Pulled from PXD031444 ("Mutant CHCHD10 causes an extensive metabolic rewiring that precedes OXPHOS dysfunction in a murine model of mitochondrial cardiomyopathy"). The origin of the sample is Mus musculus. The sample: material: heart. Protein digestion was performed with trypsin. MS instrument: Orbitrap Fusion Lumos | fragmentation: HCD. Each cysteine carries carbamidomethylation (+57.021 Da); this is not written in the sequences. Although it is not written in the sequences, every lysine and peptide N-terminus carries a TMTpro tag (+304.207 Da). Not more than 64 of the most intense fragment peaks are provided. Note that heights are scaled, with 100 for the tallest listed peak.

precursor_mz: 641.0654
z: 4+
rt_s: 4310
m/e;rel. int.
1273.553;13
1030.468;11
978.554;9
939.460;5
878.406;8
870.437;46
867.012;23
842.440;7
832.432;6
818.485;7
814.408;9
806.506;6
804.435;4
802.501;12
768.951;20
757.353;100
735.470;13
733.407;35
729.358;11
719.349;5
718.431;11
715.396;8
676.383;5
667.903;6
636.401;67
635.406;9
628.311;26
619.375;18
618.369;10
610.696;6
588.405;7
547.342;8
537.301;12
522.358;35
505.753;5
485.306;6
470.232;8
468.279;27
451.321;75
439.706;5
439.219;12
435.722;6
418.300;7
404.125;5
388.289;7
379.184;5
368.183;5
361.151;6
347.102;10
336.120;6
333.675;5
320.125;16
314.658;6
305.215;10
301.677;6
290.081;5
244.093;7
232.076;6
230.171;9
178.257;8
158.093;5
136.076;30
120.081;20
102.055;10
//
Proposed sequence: YCELCADGYFGDAVNAK [very strong, 99%]
Modifications: only the fixed ones
Theoretical neutral mass: 2560.2223 Da
Error: +4.0 ppm
Share of listed intensity explained: 64%
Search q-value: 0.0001
From protein: Laminin subunit alpha-2 (Lama2, Q60675)
Position in protein: 893-909
Ion assignments: 451.32 = y1 +K, 522.36 = y2 +A, 636.40 = y3 +N, 735.47 = y4 +V, 806.51 = y5 +A, 978.55 = y7 +GD, 468.28 = b1 +Y, 628.31 = b2 +C, 757.35 = b3 +E, 870.44 = b4 +L, 1030.47 = b5 +C, 1273.55 = b8 +ADG, 619.38 = y3-NH3, 729.36 = a3, 842.44 = a4, 232.08 = int. CA, 244.09 = int. ADG, 290.08 = int. CE, 320.13 = int. FGD, 336.12 = int. DGY, 347.10 = int. CAD, 404.13 = int. CADG, 102.06 = immonium E, 120.08 = immonium F, 136.08 = immonium Y, 305.22 = intact tag